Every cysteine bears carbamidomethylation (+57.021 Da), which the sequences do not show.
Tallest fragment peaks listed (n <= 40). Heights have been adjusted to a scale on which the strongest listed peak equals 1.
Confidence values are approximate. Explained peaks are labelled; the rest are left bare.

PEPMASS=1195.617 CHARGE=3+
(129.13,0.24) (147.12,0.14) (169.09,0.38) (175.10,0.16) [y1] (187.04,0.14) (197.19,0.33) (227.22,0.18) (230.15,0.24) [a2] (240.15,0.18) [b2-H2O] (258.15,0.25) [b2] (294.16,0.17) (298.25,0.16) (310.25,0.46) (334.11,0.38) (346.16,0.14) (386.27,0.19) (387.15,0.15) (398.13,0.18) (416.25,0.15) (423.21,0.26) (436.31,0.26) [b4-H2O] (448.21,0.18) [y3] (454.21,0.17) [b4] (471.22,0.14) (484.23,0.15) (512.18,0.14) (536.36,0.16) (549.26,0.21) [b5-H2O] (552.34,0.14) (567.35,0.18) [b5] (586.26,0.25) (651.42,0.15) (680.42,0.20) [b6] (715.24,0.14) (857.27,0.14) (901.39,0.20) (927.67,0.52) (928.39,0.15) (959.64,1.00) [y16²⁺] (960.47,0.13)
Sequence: EQPVLLLDEPFSALDPALRQEM(+15.99)LTLVSDICR
Reliability: weak
Measured neutral mass: 3583.829 Da

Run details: Sample details: organism: Salmonella enterica serovar Typhimurium; material: cells; medium: M9CA medium with glucose. Digestion of the proteins employed trypsin. Instrument for these spectra: Orbitrap Fusion Lumos. Fragment masses are of low resolution, good to about 0.5 m/z.